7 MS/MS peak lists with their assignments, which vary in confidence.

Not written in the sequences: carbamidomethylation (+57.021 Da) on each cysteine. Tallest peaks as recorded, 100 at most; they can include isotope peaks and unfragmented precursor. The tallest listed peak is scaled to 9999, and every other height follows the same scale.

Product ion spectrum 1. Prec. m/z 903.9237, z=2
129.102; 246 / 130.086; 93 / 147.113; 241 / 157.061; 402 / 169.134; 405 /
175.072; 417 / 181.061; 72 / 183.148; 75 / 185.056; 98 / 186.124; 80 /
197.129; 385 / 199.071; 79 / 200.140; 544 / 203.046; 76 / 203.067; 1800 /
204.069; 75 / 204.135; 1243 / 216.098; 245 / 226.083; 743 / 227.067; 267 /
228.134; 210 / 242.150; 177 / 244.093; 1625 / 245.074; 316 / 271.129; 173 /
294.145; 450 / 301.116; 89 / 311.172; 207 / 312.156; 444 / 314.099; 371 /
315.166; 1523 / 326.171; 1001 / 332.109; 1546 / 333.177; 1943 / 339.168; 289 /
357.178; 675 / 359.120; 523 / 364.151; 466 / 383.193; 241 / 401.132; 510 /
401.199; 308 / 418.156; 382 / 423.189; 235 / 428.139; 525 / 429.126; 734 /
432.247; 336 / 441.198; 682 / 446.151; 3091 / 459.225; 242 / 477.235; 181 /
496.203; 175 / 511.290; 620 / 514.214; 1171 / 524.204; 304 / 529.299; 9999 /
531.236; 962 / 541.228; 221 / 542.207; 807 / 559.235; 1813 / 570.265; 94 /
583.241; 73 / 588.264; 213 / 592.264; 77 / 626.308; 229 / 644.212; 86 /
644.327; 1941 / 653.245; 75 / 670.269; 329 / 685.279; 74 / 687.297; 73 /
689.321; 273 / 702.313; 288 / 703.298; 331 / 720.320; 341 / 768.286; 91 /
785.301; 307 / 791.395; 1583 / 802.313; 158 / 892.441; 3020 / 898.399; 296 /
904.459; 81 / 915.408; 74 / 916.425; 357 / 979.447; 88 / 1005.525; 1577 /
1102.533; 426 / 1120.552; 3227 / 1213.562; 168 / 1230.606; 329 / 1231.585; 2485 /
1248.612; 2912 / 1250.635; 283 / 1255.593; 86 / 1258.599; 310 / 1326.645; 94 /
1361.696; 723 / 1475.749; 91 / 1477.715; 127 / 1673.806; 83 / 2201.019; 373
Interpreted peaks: [(147.113, "y1 +K"), (204.135, "y2 +G"), (333.177, "y3 +E"), (432.247, "y4 +V"), (529.299, "y5 +P"), (644.327, "y6 +D"), (791.395, "y7 +F"), (892.441, "y8 +T"), (1005.525, "y9 +L"), (1120.552, "y10 +D"), (1248.612, "y11 +Q"), (1361.696, "y12 +I"), (1475.749, "y13 +N"), (203.067, "b2 +SD"), (332.109, "b3 +E"), (446.151, "b4 +N"), (559.235, "b5 +I"), (687.297, "b6 +Q"), (915.408, "b8 +DL"), (129.102, "y1-H2O"), (130.086, "y1-NH3"), (186.124, "y2-H2O"), (315.166, "y3-H2O"), (511.290, "y5-H2O"), (1102.533, "y10-H2O"), (1230.606, "y11-H2O"), (1231.585, "y11-NH3"), (185.056, "b2-H2O"), (314.099, "b3-H2O"), (428.139, "b4-H2O"), (429.126, "b4-NH3"), (541.228, "b5-H2O"), (542.207, "b5-NH3"), (670.269, "b6-NH3"), (785.301, "b7-NH3"), (175.072, "a2"), (418.156, "a4"), (169.134, "internal PV-CO"), (197.129, "internal PV"), (200.140, "internal NI-CO"), (216.098, "internal EN-CO"), (226.083, "internal EN-H2O"), (228.134, "internal NI"), (242.150, "internal IQ"), (244.093, "internal EN"), (312.156, "internal DPV"), (326.171, "internal PVE"), (339.168, "internal ENI-H2O"), (357.178, "internal ENI"), (359.120, "internal DEN"), (364.151, "internal TFD"), (383.193, "internal PVEG"), (441.198, "internal DPVE"), (459.225, "internal FDPV"), (477.235, "internal DLTF"), (204.069, "b2 iso1")]
Possible sequences:
1. SDENIQDLTFDPVEGK, near certain, 99%
Formula: C77H119N19O31

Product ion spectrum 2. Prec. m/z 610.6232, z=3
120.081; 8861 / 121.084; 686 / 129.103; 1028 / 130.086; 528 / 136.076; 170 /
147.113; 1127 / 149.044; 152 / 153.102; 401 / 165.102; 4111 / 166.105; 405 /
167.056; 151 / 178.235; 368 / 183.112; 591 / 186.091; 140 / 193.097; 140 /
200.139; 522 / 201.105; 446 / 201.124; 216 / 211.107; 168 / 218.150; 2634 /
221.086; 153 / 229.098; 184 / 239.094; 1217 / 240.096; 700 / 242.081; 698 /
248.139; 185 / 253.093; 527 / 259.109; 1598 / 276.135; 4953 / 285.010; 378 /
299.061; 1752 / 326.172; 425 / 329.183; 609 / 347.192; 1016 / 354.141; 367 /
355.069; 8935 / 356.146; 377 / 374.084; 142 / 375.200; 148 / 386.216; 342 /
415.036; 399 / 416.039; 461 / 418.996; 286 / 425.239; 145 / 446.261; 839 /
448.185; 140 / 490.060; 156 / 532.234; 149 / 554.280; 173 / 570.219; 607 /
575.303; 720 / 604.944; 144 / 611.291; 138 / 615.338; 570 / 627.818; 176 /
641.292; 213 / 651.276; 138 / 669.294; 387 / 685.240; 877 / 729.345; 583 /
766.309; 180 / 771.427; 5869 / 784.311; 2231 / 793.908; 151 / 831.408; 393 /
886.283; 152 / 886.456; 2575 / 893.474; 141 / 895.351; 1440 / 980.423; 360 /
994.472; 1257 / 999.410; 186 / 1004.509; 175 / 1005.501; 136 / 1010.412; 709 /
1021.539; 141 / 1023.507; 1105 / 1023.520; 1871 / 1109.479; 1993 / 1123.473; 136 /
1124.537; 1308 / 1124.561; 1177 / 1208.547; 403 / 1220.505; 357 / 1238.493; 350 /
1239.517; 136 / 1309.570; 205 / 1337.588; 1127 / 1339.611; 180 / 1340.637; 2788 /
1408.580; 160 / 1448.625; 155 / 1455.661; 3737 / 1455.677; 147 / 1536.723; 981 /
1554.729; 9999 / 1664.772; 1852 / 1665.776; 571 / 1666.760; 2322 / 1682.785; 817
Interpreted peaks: [(147.113, "y1 +K"), (218.150, "y2 +A"), (347.192, "y3 +E"), (446.261, "y4 +V"), (575.303, "y5 +E"), (771.427, "y7 +PV"), (386.216, "y7++"), (886.456, "y8 +D"), (1023.507, "y9 +H"), (1124.561, "y10 +T"), (1340.637, "y12 +SE"), (1455.661, "y13 +D"), (1554.729, "y14 +V"), (1682.785, "y15 +Q"), (276.135, "b2 +FQ"), (375.200, "b3 +V"), (129.103, "y1-H2O"), (130.086, "y1-NH3"), (200.139, "y2-H2O"), (201.124, "y2-NH3"), (329.183, "y3-H2O"), (1536.723, "y14-H2O"), (1664.772, "y15-H2O"), (259.109, "b2-NH3"), (248.139, "a2"), (604.944, "parent-NH3+++"), (253.093, "internal HD"), (326.172, "internal PVE"), (354.141, "internal THD"), (425.239, "internal PVEV"), (554.280, "internal PVEVE"), (120.081, "imm(F)"), (121.084, "imm(F) iso1"), (1665.776, "y15-H2O iso1")]
Possible sequences:
1. FQVDSETHDPVEVEAK, near certain, 99%
Formula: C79H120N20O30; Protein: Protein DIS3 homolog (LOC113500872, A0A7E5WAB7); Position in protein: 642-657

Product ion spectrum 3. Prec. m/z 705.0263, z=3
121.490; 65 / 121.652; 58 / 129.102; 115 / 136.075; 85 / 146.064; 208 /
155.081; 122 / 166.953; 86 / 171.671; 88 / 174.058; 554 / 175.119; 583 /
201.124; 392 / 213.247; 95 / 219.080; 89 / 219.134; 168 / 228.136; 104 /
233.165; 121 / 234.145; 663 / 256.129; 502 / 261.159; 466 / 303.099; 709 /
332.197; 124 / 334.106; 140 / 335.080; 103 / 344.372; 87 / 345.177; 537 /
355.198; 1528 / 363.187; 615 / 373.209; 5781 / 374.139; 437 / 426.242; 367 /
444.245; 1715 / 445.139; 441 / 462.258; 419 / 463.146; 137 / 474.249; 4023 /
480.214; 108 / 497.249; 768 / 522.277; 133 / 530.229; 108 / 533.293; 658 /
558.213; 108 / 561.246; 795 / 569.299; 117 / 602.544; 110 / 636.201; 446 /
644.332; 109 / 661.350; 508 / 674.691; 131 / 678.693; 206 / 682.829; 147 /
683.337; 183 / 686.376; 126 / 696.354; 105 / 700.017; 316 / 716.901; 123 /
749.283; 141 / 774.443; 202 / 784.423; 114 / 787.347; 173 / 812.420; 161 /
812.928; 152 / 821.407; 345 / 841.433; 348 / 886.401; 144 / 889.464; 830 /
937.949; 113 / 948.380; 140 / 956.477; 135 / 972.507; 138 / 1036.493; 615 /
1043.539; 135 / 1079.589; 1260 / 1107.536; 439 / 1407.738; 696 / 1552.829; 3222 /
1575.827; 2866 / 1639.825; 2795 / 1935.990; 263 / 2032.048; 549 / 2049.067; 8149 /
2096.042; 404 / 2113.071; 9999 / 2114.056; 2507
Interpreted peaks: [(175.119, "y1 +R"), (474.249, "y4 +PAM"), (1552.829, "y13"), (561.246, "b5"), (787.347, "b7 +PE"), (886.401, "b8 +V"), (1639.825, "b14"), (841.433, "y7-NH3"), (497.249, "b5-CH4SO"), (1575.827, "b14-CH4SO"), (2113.071, "parent")]
Possible sequences:
1. RAM(+15.99)ADPEVQQILRDPAMR, very likely, 90%
Formula: C87H149N29O28S2

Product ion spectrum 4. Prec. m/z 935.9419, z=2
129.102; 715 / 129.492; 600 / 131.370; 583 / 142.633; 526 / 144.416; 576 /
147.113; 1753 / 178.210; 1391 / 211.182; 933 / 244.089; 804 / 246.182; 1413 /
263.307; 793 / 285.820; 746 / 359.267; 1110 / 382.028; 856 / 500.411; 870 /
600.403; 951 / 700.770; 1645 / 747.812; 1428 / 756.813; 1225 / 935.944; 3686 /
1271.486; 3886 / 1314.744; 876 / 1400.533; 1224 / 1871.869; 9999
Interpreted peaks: [(147.113, "y1 +K"), (246.182, "y2 +V"), (359.267, "y3 +L"), (600.403, "y5 +QL"), (1271.486, "b14"), (756.813, "b16++ +QL"), (129.102, "y1-H2O"), (747.812, "b16-H2O++"), (935.944, "parent++")]
Possible sequences:
1. GAGSGETGHDADTDQLLVK, toss-up, 60%

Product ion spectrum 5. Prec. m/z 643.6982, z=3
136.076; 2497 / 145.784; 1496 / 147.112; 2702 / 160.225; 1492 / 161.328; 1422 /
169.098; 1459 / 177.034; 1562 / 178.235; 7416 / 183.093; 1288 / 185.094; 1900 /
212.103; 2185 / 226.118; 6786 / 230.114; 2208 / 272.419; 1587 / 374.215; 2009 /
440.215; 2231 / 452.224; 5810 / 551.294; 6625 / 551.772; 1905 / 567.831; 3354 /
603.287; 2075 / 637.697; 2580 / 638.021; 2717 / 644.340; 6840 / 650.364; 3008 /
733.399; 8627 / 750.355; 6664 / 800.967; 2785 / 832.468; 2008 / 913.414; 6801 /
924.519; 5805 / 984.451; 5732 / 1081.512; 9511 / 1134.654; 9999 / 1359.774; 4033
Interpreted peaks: [(147.112, "y1 +K"), (924.519, "y8"), (1134.654, "y10 +PI"), (567.831, "y10++"), (1359.774, "y12 +PQ"), (800.967, "y15++ +AGL"), (230.114, "b2 +QT"), (212.103, "b2-H2O"), (440.215, "b5-NH3"), (637.697, "parent-H2O+++"), (638.021, "parent-NH3+++")]
Possible sequences:
1. QTVAGLPQPIHEGIDILK, very likely, 90%
Formula: C87H145N23O26; Protein: Striatin-interacting protein 1 (LOC113500551, A0A7E5W910); Position in protein: 434-451

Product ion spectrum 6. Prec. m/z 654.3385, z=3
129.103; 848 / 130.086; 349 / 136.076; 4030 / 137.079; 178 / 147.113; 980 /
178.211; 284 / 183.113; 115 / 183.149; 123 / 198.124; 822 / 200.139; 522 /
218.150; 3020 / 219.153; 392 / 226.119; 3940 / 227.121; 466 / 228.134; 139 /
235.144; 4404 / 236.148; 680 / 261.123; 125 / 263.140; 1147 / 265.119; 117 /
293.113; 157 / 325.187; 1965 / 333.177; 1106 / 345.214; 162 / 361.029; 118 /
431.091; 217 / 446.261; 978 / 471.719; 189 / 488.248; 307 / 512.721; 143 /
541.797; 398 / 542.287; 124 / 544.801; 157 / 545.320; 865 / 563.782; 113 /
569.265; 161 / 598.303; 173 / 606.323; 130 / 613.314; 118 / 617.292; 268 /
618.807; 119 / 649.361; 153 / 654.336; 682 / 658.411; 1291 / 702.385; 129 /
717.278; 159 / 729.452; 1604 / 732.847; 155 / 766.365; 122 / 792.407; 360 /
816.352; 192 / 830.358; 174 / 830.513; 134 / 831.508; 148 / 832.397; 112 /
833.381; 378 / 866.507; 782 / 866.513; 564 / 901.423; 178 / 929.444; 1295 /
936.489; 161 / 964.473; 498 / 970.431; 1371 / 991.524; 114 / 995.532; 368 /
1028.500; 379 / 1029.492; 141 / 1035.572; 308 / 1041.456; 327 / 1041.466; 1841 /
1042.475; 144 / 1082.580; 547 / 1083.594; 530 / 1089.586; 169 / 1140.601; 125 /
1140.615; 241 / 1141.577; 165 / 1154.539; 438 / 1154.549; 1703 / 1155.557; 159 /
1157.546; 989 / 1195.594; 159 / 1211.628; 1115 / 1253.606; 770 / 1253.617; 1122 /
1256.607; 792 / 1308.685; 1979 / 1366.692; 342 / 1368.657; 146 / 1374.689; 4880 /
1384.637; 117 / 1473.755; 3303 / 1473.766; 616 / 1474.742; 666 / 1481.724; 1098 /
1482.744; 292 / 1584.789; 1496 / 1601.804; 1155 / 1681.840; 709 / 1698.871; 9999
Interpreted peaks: [(147.113, "y1 +K"), (218.150, "y2 +A"), (333.177, "y3 +D"), (446.261, "y4 +I"), (545.320, "y5 +V"), (658.411, "y6 +L"), (729.452, "y7 +A"), (866.507, "y8 +H"), (1082.580, "y10 +SE"), (541.797, "y10++"), (1211.628, "y11 +E"), (606.323, "y11++"), (1374.689, "y12 +Y"), (1473.755, "y13 +V"), (1601.804, "y14 +Q"), (1698.871, "y15 +P"), (263.140, "b2 +VY"), (488.248, "b4 +PQ"), (129.103, "y1-H2O"), (130.086, "y1-NH3"), (200.139, "y2-H2O"), (1584.789, "y14-NH3"), (792.407, "y14-H2O++"), (1681.840, "y15-NH3"), (235.144, "a2"), (654.336, "parent+++"), (198.124, "internal PQ-CO"), (226.119, "internal PQ"), (228.134, "internal QV"), (261.123, "internal YP"), (265.119, "internal YE-CO"), (293.113, "internal YE"), (325.187, "internal PQV"), (617.292, "internal PQVYE"), (136.076, "imm(Y)"), (137.079, "imm(Y) iso1"), (219.153, "y2 iso1"), (227.121, "internal PQ iso1"), (236.148, "a2 iso1")]
Possible sequences:
1. VYPQVYESEHALVIDAK, near certain, 99%
Formula: C90H137N21O28

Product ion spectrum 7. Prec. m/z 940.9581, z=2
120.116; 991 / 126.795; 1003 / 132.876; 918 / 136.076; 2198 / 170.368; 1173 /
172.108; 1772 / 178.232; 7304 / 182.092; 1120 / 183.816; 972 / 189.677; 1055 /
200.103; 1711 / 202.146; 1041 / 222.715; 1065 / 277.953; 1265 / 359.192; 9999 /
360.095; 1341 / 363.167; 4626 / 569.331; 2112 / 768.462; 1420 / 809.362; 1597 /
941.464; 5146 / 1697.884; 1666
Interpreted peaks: [(359.192, "y3 +PDK"), (569.331, "y5 +PL"), (200.103, "b2 +QA"), (363.167, "b3 +Y"), (182.092, "b2-H2O"), (172.108, "a2"), (136.076, "imm(Y)")]
Possible sequences:
1. QAYLSEVM(+15.99)NPYPLPDK, very likely, 90%
Formula: C85H129N19O27S

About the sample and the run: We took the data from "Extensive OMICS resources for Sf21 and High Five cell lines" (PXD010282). The study covers Spodoptera frugiperda and Trichoplusia ni. Peptides were produced with trypsin as the protease. Note that fragments of known charge are reported as if singly charged.